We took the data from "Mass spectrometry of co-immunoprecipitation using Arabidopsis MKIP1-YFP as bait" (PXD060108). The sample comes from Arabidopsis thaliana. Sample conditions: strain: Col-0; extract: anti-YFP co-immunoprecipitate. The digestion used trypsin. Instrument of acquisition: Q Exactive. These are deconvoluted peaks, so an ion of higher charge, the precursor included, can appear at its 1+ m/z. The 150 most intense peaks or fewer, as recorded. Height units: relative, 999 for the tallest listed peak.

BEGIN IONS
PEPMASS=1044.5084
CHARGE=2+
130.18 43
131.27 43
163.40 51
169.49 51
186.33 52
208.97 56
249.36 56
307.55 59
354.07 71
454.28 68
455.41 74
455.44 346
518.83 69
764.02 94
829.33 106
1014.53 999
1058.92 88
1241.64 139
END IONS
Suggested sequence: MNSVESAQNIPSFLEFFK
Chance of being right: 60%
Alternatives: something unlisted (prob. 40%)
Ions assigned:
1014.53	y8
1241.64	y10